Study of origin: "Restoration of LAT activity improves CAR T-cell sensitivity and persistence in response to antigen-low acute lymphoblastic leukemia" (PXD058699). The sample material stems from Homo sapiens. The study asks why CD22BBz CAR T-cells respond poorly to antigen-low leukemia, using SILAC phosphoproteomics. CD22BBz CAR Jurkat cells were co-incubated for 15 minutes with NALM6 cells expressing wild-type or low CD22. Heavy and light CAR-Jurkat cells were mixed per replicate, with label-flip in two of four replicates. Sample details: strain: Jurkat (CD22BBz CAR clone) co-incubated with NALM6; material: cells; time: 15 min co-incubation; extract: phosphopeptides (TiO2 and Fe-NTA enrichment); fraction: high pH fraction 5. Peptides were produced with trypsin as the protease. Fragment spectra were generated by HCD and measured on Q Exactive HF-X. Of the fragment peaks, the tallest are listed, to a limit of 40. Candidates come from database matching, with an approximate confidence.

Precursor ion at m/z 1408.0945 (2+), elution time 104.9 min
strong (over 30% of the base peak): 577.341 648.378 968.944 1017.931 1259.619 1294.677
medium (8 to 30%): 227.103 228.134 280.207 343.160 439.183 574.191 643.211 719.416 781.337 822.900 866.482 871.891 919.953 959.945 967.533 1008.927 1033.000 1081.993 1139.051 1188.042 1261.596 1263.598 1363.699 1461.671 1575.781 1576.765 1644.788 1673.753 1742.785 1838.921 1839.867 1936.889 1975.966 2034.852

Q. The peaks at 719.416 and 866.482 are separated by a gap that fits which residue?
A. The separation is 147.066, consistent with phenylalanine (F) at residue mass 147.068.

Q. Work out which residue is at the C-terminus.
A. Residue: arginine (R).

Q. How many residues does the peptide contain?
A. It has 25 residues.

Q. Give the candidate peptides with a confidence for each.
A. NLDPDPEPPS[+79.9663]PDS[+79.9663]PTETFAAPAEVR[+6.0201]
Probability: 0.98
Other contenders: none close

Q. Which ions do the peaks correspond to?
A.
* 280.207 = y2
* 577.341 = y5
* 648.378 = y6
* 719.416 = y7
* 866.482 = y8
* 967.533 = y9
* 1294.677 = y12
* 1461.671 = y13
* 1673.753 = y15
* 2034.852 = y18
* 1017.931 = y18++
* 228.134 = b2
* 343.160 = b3
* 781.337 = b7
* 1363.699 = y13-H3PO4
* 1575.781 = y15-H3PO4
* 1742.785 = y16-H3PO4
* 871.891 = y16-H3PO4++
* 1936.889 = y18-H3PO4
* 968.944 = y18-H3PO4++
* 1008.927 = y18-H2O++
* 1081.993 = y20-H3PO4++
* 1188.042 = y22-H3PO4++
* 227.103 = int(PE)
* 439.183 = int(PDPE)
* 574.191 = int(PPS[+79.9663]PD)

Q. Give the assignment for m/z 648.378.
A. The identity of the m/z 648.378 peak is y6: the last 6 residues (APAEVR), charge 1+.

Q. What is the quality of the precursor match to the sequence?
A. Theoretical m/z = 1408.0958, thus error = -0.9 ppm.

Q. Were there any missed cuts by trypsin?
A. Missed cleavages: none.